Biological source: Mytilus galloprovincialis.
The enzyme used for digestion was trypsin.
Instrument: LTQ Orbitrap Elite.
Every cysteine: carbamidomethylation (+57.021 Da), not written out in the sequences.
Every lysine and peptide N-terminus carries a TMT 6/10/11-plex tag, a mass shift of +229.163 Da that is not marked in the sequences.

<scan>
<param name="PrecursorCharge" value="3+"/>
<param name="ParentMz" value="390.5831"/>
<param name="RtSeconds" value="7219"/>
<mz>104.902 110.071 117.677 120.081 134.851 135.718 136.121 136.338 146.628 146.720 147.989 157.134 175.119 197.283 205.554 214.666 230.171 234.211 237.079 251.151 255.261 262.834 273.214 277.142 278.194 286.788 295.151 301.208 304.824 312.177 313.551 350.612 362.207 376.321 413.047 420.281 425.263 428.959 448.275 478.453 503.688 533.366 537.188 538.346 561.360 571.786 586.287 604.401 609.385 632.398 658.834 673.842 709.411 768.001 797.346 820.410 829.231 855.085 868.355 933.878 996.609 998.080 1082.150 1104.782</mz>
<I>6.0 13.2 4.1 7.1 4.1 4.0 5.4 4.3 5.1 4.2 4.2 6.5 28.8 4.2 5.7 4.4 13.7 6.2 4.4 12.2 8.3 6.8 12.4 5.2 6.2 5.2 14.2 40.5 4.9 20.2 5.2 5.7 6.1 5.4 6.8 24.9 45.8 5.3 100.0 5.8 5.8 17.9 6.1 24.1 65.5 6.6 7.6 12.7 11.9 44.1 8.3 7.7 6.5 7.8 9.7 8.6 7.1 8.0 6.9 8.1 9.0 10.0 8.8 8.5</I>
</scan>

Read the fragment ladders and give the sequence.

The precursor ion at m/z 390.5831 carries charge 3+, so its neutral mass is 1168.727 Da.

The y series is read from the C-terminus and starts from water plus a proton (19.018):
y1 175.119: +156.101 = R
y2 312.177: +137.058 = H
y3 425.263: +113.086 = L/I
y4 538.346: +113.083 = L/I
y5 609.385: +71.039 = A
Remaining mass between the last y ion and MH+: 560.35 = an unresolved gap

b series, reading in from the N-terminus, initial value a proton (1.007):
b1 301.208: +300.201 = A with the terminal +229.16
b2 448.275: +147.067 = F
b3 561.360: +113.085 = L/I
b4 632.398: +71.038 = A

The matched peptide reads AFLAIIHR and has a calculated mass of 1168.728 Da. The ladders do not distinguish L from I.

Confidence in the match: 0.99
Peak annotations: 110.071 [immonium H], 120.081 [immonium F], 175.119 [y1], 230.171 [whole tag], 251.151 [int(IH)], 273.214 [a1], 295.151 [y2-NH3], 301.208 [b1], 312.177 [y2], 420.281 [a2], 425.263 [y3], 448.275 [b2], 533.366 [a3], 538.346 [y4], 561.360 [b3], 604.401 [a4], 609.385 [y5], 632.398 [b4]